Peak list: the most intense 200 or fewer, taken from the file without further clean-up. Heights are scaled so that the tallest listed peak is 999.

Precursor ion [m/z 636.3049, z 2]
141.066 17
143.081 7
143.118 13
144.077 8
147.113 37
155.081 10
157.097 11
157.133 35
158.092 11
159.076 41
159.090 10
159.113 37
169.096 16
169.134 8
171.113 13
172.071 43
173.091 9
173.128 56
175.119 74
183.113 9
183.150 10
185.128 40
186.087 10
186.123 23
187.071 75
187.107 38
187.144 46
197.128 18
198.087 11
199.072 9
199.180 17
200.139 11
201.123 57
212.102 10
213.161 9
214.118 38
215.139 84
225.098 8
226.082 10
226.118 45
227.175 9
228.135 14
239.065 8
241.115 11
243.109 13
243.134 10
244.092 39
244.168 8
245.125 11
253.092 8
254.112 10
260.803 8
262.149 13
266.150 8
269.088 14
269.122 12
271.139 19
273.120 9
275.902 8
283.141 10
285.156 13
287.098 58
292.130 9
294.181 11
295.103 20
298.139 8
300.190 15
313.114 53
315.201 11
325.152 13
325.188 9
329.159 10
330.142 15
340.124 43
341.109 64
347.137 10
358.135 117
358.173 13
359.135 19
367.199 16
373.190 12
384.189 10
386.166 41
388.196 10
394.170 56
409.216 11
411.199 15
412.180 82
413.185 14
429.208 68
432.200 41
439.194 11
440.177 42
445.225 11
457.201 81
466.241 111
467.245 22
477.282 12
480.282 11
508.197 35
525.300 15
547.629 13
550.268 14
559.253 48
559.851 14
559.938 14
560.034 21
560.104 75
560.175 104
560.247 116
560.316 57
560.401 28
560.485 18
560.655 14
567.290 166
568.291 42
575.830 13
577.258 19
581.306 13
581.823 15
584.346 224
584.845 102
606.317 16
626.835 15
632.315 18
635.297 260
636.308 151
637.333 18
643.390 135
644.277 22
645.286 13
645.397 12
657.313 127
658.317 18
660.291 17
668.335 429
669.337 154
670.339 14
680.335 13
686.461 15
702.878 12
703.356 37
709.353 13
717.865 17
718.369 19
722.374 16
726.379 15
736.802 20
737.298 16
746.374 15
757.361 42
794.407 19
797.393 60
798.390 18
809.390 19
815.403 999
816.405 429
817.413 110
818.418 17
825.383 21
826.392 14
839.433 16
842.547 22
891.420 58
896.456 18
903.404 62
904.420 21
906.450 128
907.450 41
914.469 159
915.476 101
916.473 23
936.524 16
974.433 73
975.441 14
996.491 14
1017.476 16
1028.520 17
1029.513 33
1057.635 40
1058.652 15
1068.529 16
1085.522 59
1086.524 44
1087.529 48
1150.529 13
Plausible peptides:
1) ADGNVFTTGFSR	99%
Formula: C55H82N16O19
Calculated monoisotopic mass: 1270.5942 Da
Explained intensity: 50%
Bond coverage: 10 of 11
From protein: Coronin-1C (CORO1C, Q9ULV4)
Position in protein: 228-239
Measured neutral mass: 1270.595 Da
Order taken from the database: A1-D2
Ions assigned: int(GN-CO) (144.077), y1-NH3 (158.092), a2 (159.076), int(GN) (172.071), y1 (175.119), int(NV-CO) (186.123), b2 (187.071), int(NV) (214.118), b3-H2O (226.082), b3 (244.092), y2-NH3 (245.125), y2 (262.149), int(GNV) (271.139), int(DGN) (287.098), int(GFS) (292.130), a4 (330.142), b4-H2O (340.124), b4-NH3 (341.109), b4 (358.135), b4 13C (359.135), int(DGNV) (386.166), y3 (409.216), a5 (429.208), b5-H2O (439.194), b5-NH3 (440.177), b5 (457.201), y4 (466.241), y4 13C (467.245), y5-NH3 (550.268), y5 (567.290), y5 13C (568.291), y6 (668.335), y6 13C (669.337), y6 13C2 (670.339), y7-H2O (797.393), y7-H2O 13C (798.390), y7 (815.403), y7 13C (816.405), y7 13C2 (817.413), y7 13C3 (818.418), y8-H2O (896.456), y8 (914.469), y8 13C (915.476), y8 13C2 (916.473), y9 (1028.520), y10 (1085.522), y10 13C (1086.524), y10 13C2 (1087.529)

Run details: The sample was taken from Homo sapiens. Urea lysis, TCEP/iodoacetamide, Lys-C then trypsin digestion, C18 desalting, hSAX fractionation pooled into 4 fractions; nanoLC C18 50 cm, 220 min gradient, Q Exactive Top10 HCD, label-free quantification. Conditions of this sample: strain: NB4; material: cells; medium: RPMI-1640; method: label-free nanoLC-MS/MS, Q Exactive, Top10 HCD. The fragmentation method was HCD.